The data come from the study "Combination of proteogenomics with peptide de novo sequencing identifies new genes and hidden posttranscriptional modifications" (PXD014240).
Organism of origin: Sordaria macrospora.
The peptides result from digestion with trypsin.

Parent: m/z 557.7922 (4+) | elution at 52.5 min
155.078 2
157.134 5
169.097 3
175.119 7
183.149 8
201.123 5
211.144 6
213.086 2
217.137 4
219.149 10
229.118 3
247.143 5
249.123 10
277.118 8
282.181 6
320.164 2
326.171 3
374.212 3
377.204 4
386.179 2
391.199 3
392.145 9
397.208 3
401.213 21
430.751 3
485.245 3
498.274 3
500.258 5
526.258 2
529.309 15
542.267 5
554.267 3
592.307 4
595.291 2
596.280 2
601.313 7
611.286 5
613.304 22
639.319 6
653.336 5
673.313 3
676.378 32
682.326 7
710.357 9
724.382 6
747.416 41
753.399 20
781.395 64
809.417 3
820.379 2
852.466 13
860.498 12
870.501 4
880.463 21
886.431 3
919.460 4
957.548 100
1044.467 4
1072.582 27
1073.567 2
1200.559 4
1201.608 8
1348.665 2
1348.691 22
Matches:
1. AGVNRDPAVFEDPLAFKPER 0.99
Mods: none
Chemical formula: C100H154N28O30
Theoretical neutral mass: 2227.1386 Da
Mass error: +0.5 ppm
Matched intensity: 85%
Bond coverage: 14 of 19
Source protein: Cytochrome P450 (SMACR_07680, A0A8S8ZZI7)
Protein positions: 364-383
Taxon: Sordaria macrospora
Measured neutral mass: 2227.140 Da
Labelled peaks: 175.119 = y1; 401.213 = y3; 529.309 = y4; 676.378 = y5; 747.416 = y6; 374.212 = y6^2; 860.498 = y7; 430.751 = y7^2; 957.548 = y8; 1072.582 = y9; 1201.608 = y10; 601.313 = y10^2; 1348.691 = y11; 724.382 = y12^2; 498.274 = b5; 613.304 = b6; 710.357 = b7; 781.395 = b8; 391.199 = b8^2; 880.463 = b9; 592.307 = y10-H2O^2; 595.291 = b6-H2O; 596.280 = b6-NH3; 753.399 = a8; 852.466 = a9; 169.097 = internal PA; 183.149 = internal PL-CO; 211.144 = internal PL; 213.086 = internal DP; 219.149 = internal VF-CO; 247.143 = internal VF; 249.123 = internal FE-CO; 277.118 = internal FE; 282.181 = internal PLA; 326.171 = internal DPL; 386.179 = internal NRD; 392.145 = internal FED; 397.208 = internal DPLA; 485.245 = internal VNRD